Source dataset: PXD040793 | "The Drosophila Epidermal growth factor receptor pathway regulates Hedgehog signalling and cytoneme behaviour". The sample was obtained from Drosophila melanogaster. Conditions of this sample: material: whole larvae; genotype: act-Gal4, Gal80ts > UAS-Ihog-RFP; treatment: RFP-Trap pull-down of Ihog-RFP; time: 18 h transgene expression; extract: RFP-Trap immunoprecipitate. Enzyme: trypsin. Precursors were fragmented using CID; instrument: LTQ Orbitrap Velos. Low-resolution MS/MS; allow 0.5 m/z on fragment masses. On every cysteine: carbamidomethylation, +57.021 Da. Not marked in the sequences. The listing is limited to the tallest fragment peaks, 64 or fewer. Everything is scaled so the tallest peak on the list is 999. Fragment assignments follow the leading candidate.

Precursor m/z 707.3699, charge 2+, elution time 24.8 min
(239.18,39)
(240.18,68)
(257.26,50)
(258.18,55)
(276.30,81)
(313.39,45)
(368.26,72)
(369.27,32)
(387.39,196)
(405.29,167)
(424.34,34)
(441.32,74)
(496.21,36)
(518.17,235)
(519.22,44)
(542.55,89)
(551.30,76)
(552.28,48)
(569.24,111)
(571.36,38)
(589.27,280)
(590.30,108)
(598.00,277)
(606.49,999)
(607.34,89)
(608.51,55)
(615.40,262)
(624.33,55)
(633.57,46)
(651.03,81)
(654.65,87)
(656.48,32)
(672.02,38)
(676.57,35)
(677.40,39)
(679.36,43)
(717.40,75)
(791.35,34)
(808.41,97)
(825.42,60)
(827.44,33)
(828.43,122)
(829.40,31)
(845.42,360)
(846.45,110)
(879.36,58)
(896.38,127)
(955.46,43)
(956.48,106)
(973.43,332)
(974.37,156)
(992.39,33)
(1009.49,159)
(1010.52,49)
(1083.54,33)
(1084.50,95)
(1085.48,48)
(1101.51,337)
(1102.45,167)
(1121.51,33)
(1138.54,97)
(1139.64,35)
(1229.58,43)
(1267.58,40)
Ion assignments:
mz,ion
276.30,y2
405.29,y3
518.17,y4
589.27,y5
717.40,y6
845.42,y7
973.43,y8
1101.51,y9
1229.58,y10
615.40,y10++
651.03,y11++
441.32,b4
569.24,b5
825.42,b7
896.38,b8
1009.49,b9
1138.54,b10
1267.58,b11
258.18,y2-H2O
571.36,y5-H2O
827.44,y7-H2O
828.43,y7-NH3
955.46,y8-H2O
956.48,y8-NH3
1083.54,y9-H2O
1084.50,y9-NH3
606.49,y10-H2O++
679.36,b6-H2O
808.41,b7-NH3
879.36,b8-NH3
992.39,b9-NH3
1121.51,b10-NH3
519.22,y4 isotope
590.30,y5 isotope
829.40,y7-NH3 isotope
846.45,y7 isotope
974.37,y8 isotope
1010.52,b9 isotope
1085.48,y9-NH3 isotope
1102.45,y9 isotope
1139.64,b10 isotope
Peptide: LAQQQQQALEEK
Assignment confidence: high, 99%
Modifications: none | Molecular formula: C59H100N18O22 | Theoretical neutral mass: 1412.7260 Da | Error: -0.5 ppm | Share of listed intensity explained: 78% | Bond coverage: 11 of 11 | Protein match: Interference hedgehog (ihog, Q9VM64) | Position in protein: 779-790 | Neutral mass: 1412.725 Da | Residues the ladder does not order: none